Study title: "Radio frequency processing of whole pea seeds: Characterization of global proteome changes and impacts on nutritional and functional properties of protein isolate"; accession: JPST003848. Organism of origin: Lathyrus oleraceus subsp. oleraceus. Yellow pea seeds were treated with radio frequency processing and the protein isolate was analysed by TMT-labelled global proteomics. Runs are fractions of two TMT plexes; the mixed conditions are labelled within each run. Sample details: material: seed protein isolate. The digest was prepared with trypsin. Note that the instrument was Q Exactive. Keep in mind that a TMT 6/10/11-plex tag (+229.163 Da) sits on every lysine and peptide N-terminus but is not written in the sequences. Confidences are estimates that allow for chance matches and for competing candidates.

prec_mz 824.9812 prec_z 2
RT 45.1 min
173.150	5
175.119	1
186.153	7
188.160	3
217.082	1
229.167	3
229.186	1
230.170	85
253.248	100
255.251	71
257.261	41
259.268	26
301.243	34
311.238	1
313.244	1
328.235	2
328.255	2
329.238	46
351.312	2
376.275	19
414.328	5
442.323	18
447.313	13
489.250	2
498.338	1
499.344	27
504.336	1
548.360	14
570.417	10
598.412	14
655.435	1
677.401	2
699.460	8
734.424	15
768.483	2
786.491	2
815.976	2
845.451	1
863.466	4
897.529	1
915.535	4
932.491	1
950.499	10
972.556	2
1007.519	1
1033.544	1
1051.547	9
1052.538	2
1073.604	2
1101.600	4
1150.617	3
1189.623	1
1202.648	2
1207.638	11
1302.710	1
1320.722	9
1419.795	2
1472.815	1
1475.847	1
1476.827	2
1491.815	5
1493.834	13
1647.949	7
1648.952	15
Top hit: VIGVTSEGETAK
Match probability: 99%
Modified residues: only the fixed ones
Precursor mass error: +1.8 ppm
Matched intensity: 57%
Bond coverage: 11 of 11
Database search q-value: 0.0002
Organism: Pisum sativum
Neutral mass: 1647.948 Da
Matched peaks:
173.150	5 <?>
175.119	1 <?>
186.153	7 <?>
188.160	3 <?>
217.082	1 <SE internal>
229.167	3 <?>
229.186	1 <?>
230.170	85 <whole tag>
253.248	100 <?>
255.251	71 <?>
257.261	41 <?>
259.268	26 <?>
301.243	34 <a1>
311.238	1 <?>
313.244	1 <?>
328.235	2 <?>
328.255	2 <?>
329.238	46 <b1>
351.312	2 <?>
376.275	19 <y1>
414.328	5 <a2>
442.323	18 <b2>
447.313	13 <y2>
489.250	2 <?>
498.338	1 <?>
499.344	27 <b3>
504.336	1 <?>
548.360	14 <y3>
570.417	10 <a4>
598.412	14 <b4>
655.435	1 <?>
677.401	2 <y4>
699.460	8 <b5>
734.424	15 <y5>
768.483	2 <b6-H2O>
786.491	2 <b6>
815.976	2 <precursor-H2O²⁺>
845.451	1 <y6-H2O>
863.466	4 <y6>
897.529	1 <b7-H2O>
915.535	4 <b7>
932.491	1 <y7-H2O>
950.499	10 <y7>
972.556	2 <b8>
1007.519	1 <?>
1033.544	1 <y8-H2O>
1051.547	9 <y8>
1052.538	2 <?>
1073.604	2 <a9>
1101.600	4 <b9>
1150.617	3 <y9>
1189.623	1 <y10-H2O>
1202.648	2 <b10>
1207.638	11 <y10>
1302.710	1 <y11-H2O>
1320.722	9 <y11>
1419.795	2 <?>
1472.815	1 <?>
1475.847	1 <?>
1476.827	2 <?>
1491.815	5 <?>
1493.834	13 <?>
1647.949	7 <?>
1648.952	15 <precursor>